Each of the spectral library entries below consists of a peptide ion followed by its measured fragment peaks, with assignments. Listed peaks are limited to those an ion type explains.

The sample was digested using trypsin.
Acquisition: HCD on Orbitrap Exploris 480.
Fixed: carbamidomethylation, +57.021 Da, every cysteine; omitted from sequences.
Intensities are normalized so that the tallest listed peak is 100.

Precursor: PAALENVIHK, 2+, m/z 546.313
129.102	15	y1-H2O
130.086	9	y1-NH3
141.102	98	a2
147.113	19	y1
157.134	8	AL-CO internal
169.097	100	b2
185.128	8	AL internal
240.134	70	b3
251.150	10	IH internal
266.161	30	y2-H2O
284.170	63	y2
325.223	11	a4
353.219	9	b4
397.256	20	y3
456.246	8	LENV internal
482.263	12	b5
579.274	6	b6-NH3
596.302	11	b6
610.366	17	y5
695.372	18	b7
721.396	7	y6-H2O
739.408	33	y6
852.494	30	y7
905.525	7	y8-H2O
923.530	63	y8
994.567	51	y9
Estimated probability: 99%

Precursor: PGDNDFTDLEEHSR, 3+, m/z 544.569
120.081	100	imm. F
155.081	15	b2
175.119	30	y1
200.109	11	y3++
262.152	28	y2
270.108	13	b3
384.153	15	b4
385.693	15	y6++
399.210	41	y3
499.178	68	b5
528.252	61	y4
639.285	13	y5-H2O
657.294	79	y5
770.378	43	y6
862.317	42	b8
885.406	54	y7
986.453	43	y8
Estimated probability: 99%